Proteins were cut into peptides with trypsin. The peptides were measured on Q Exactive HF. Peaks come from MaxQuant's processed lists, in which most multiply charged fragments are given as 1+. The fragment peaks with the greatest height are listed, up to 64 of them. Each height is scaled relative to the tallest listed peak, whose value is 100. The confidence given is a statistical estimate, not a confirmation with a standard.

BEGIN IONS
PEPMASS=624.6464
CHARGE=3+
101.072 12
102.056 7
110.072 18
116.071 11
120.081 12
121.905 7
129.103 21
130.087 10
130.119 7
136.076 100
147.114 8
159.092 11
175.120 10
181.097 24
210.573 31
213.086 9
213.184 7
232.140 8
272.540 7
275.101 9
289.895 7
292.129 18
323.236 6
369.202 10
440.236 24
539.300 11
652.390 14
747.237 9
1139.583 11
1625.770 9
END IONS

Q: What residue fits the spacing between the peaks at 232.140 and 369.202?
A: The step is 137.062; histidine (H) has residue mass 137.059 and matches it.

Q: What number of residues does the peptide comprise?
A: Residue count: 17.

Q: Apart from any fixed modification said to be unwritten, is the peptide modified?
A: No reportable modification.

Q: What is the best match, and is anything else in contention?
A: YQEALQDESGVIVAHGR, probability 0.99

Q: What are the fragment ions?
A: 136.076 [Imm-Y]; 440.236 [y_4]; 292.129 [b_2]; 110.072 [Imm-H]; 652.390 [y_6]; 101.072 [Imm-Q]; 1139.583 [y_11]; 539.300 [y_5]; 175.120 [y_1]; 369.202 [y_3]; 275.101 [b_2-NH3]; 232.140 [y_2]; 102.056 [Imm-E]